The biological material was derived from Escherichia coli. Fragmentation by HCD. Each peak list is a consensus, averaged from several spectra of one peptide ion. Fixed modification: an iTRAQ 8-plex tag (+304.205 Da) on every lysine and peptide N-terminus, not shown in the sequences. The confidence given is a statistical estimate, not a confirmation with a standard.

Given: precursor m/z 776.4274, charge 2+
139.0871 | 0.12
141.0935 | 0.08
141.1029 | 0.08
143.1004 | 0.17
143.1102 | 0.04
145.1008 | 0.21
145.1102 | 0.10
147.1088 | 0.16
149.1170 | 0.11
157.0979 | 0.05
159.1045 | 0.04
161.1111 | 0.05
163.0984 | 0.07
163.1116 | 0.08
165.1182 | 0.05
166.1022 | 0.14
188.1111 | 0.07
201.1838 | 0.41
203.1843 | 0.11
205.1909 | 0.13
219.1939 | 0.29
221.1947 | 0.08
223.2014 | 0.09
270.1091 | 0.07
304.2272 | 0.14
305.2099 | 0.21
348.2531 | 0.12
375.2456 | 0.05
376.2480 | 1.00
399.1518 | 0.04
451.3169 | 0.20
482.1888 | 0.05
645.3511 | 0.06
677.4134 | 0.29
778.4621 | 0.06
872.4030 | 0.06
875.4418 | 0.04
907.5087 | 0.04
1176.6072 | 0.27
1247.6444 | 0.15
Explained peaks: 451.3169 is y1 +K; 677.4134 is y3 +PE; 778.4621 is y4 +T; 907.5087 is y5 +E; 1176.6072 is y8 +PGD; 376.2480 is b1 +A; 645.3511 is b4 +PGD; 875.4418 is b6 +ET; 348.2531 is a1; 270.1091 is int. PGD; 399.1518 is int. PGDE; 305.2099 is whole tag
Best match: APGDETPEK
Confidence: confident, 99%
Modified residues: only the fixed ones
Chemical formula: C53[13C]14H110N16[15N]2O23
Monoisotopic mass: 1550.8402 Da
Matched intensity: 43%
Backbone bonds with an ion: 5 of 8
Source protein: Uncharacterized tRNA/rRNA methyltransferase YfiF (yfiF, P0AGJ5)
Protein positions: 75-83